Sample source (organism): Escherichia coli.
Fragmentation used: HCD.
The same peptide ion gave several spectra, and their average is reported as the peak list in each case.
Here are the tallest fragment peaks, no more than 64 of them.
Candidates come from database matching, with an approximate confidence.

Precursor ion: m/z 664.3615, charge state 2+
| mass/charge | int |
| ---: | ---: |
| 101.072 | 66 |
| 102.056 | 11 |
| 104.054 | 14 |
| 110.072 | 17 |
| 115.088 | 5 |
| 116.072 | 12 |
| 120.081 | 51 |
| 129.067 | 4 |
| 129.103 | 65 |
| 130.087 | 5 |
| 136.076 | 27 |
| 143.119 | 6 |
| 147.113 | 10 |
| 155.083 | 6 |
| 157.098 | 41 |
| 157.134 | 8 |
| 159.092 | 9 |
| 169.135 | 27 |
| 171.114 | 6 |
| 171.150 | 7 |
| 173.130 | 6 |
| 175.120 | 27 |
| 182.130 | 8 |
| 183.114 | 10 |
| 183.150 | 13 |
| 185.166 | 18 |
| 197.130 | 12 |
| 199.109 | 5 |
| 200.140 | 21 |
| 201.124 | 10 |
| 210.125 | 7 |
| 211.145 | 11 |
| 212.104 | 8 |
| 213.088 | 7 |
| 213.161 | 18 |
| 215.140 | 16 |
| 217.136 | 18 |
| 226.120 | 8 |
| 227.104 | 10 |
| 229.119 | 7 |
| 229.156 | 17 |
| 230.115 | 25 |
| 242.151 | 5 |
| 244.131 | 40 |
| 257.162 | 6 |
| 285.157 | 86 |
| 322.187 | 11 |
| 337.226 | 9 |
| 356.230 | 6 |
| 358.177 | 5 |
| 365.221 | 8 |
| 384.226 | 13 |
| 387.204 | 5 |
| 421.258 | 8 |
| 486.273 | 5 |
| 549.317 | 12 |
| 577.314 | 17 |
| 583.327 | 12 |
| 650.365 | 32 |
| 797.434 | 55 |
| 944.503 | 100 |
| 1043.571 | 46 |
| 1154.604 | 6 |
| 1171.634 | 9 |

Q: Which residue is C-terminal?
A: Arginine, symbol R.

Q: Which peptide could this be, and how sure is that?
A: GVQVFFTQVFR
Confidence in the match: 99%
Could also be: none

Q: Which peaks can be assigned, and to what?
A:
y(1) 175.120
y(2) 322.187
y(3) 421.258
y(4) 549.317
y(5) 650.365
y(6) 797.434
y(7) 944.503
y(8) 1043.571
y(9) 1171.634
b(2) 157.098
b(3) 285.157
b(4) 384.226
y(9)-17 1154.604
y(9)-18^2+ 577.314
a(2) 129.103
a(3) 257.162
a(4) 356.230
int(TQ-18) 212.104
int(TQ) 230.115
immonium Q 101.072
immonium F 120.081

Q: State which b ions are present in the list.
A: b2, b3 and b4.

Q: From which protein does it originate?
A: Probable protein kinase UbiB (ubiB, P0A6A0), residues 271 to 281.